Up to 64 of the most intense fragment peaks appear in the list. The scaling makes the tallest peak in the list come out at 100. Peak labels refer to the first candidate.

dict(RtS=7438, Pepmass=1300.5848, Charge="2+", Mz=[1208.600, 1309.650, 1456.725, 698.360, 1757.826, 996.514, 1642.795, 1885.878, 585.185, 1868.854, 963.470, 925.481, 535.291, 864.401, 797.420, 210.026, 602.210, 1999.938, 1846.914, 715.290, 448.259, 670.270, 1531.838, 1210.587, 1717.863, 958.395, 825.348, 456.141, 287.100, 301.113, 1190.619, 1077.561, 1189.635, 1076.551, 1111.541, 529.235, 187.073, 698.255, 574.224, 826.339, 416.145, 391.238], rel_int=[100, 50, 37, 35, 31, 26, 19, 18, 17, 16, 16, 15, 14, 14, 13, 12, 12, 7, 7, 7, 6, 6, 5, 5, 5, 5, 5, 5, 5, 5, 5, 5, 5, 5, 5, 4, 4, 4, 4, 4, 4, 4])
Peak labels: 391.24 = y(3) +PFK, 448.26 = y(4) +G, 535.29 = y(5) +S, 698.36 = y(6) +Y, 797.42 = y(7) +V, 925.48 = y(9) +GA, 996.51 = y(10) +A, 1111.54 = y(11) +D, 1208.60 = y(12) +P, 1309.65 = y(13) +T, 1456.73 = y(14) +F, 1642.80 = y(15) +W, 1757.83 = y(16) +D, 1885.88 = y(17) +Q, 187.07 = b(2) +GE, 602.21 = b(6), 715.29 = b(7) +I, 958.40 = b(9) +QD, 1868.85 = y(17)-NH3, 456.14 = b(5)-NH3, 585.19 = b(6)-NH3, 698.26 = b(7)-NH3, 825.35 = b(8)-H2O, 826.34 = b(8)-NH3, 287.10 = int(DGN), 301.11 = int(GNE), 416.15 = int(EDGN)
Match: GEDGNEIQDWFTPDAGAVYSGPFK
Probability: 0.99
Modified residues: none
Calculated mass: 2599.1503 Da
Mass error: +1.8 ppm
Intensity explained: 82%

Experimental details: Protease: trypsin. Measured on Q Exactive.